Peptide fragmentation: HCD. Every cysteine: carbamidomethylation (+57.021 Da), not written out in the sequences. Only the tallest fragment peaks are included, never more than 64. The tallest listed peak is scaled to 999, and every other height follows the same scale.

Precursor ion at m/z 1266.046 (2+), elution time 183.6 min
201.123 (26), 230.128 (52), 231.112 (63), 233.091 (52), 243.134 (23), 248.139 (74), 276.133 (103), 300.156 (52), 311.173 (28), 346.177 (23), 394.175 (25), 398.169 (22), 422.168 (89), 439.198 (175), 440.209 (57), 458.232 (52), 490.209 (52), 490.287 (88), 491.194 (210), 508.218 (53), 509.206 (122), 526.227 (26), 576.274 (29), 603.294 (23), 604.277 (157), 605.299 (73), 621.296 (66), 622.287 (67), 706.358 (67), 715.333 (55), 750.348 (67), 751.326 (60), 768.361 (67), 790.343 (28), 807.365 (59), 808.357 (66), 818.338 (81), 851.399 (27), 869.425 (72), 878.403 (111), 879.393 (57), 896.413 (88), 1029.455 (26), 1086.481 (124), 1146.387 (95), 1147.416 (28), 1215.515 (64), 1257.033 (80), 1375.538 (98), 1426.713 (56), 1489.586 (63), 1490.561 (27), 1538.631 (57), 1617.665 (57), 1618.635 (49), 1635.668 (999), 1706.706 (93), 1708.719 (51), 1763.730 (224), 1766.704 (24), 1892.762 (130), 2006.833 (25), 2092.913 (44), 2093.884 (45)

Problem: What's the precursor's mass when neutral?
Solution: Neutral mass = 2 × (m/z − 1.00728) = 2530.077 Da.

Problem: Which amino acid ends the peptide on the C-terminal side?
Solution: Lysine (K).

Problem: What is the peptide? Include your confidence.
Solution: QFYSLEGAPYCEGCYTDTLEK
ID confidence: almost certain
Alternative assignments: -

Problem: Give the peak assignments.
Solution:
internal SL	201.123
internal LE	243.134
a2	248.139
b2	276.133
internal LEG	300.156
internal FYS	398.169
b3-NH3	422.168
b3	439.198
y4	490.287
b4-H2O	508.218
b4-NH3	509.206
b4	526.227
b5-H2O	621.296
b5-NH3	622.287
y6	706.358
b6-H2O	750.348
b6-NH3	751.326
b6	768.361
b7-H2O	807.365
b7-NH3	808.357
y13 2+	818.338
y7-H2O	851.399
y7	869.425
b8-H2O	878.403
b8-NH3	879.393
b8	896.413
y8	1029.455
y9	1086.481
y10	1215.515
prec-H2O 2+	1257.033
y11	1375.538
y12	1538.631
y13-H2O	1617.665
y13-NH3	1618.635
y13	1635.668
y14	1706.706
y15	1763.730
y16	1892.762
y18	2092.913

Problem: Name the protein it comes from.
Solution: Zyxin (ZYX, Q15942), residues 423 to 443.